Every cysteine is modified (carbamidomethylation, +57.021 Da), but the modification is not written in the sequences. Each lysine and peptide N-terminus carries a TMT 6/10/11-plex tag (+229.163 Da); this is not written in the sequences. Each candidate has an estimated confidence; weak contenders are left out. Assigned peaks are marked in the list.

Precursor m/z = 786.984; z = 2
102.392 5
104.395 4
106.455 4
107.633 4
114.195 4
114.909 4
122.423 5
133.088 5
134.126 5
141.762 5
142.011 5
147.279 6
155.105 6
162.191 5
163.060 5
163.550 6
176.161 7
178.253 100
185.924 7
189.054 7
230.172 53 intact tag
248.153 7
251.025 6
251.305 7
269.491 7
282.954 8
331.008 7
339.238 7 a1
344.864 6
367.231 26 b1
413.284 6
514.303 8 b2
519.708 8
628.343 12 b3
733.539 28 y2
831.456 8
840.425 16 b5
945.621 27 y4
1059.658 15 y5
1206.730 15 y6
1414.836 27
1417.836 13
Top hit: HFNPDKK [fairly high, 90%]
PTMs: only the fixed ones; Chemical formula: C64[13C]12H120N15[15N]3O17; Backbone bonds with an ion: 4 of 6; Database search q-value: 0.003; Protein match: Exodeoxyribonuclease III Xth (Dhaf_4586, B8FWT9); Taxon: Desulfitobacterium hafniense; Neutral mass: 1571.953 Da; Order taken from the database: P4-D5

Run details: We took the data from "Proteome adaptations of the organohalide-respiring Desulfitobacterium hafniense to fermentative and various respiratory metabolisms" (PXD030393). organism=Desulfitobacterium hafniense DCB-2. The sample: strain: DCB-2; material: cells; extract: OFF-Gel peptide fraction; fraction: 11. The proteins were cleaved with trypsin. Instrument: Orbitrap Fusion Lumos (fragmentation by HCD).